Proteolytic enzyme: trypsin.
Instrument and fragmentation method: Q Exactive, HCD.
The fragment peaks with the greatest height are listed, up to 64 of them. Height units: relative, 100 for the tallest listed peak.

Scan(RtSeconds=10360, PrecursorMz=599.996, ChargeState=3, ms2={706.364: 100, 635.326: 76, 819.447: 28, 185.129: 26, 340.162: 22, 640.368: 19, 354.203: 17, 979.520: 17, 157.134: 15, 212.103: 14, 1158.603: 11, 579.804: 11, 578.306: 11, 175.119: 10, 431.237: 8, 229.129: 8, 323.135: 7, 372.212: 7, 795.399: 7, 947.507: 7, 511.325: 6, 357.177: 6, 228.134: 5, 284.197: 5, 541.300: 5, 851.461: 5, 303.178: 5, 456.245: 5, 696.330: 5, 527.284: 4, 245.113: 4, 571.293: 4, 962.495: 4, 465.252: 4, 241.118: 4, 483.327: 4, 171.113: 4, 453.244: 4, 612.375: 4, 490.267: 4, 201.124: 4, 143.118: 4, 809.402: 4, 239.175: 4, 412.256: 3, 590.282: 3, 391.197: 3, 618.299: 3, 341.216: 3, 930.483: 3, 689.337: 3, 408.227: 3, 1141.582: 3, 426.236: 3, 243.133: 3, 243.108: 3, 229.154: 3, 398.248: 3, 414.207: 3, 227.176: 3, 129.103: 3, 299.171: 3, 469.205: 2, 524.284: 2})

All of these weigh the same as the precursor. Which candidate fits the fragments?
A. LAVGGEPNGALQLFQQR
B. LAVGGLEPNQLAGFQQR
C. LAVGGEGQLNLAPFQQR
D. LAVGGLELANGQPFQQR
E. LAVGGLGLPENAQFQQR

Best fit: B
In terms of matched b and y ions, the counts are 11 for A, 17 for B, 8 for C, 11 for D and 9 for E.

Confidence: high, 99%
Fragment annotation: internal-AV-CO = 143.12 | a2 = 157.13 | internal-AV = 171.11 | y1 = 175.12 | b2 = 185.13 | internal-PN = 212.10 | internal-AVG = 228.13 | internal-NQ = 243.11 | internal-LE = 243.13 | b3 = 284.20 | y2 = 303.18 | internal-PNQ = 340.16 | b4 = 341.22 | internal-GGLE = 357.18 | y3-NH3 = 414.21 | y3 = 431.24 | internal-PNQL = 453.24 | internal-EPNQ = 469.21 | a6 = 483.33 | b6 = 511.33 | internal-PNQLA = 524.28 | y10-NH3 2+ = 571.29 | y4 = 578.31 | y10 2+ = 579.80 | a7 = 612.38 | y5-NH3 = 618.30 | y5 = 635.33 | b7 = 640.37 | y6-NH3 = 689.34 | y6 = 706.36 | y7 = 819.45 | b9 = 851.46 | y8-NH3 = 930.48 | y8 = 947.51 | b10-NH3 = 962.50 | b10 = 979.52 | y10-NH3 = 1141.58 | y10 = 1158.60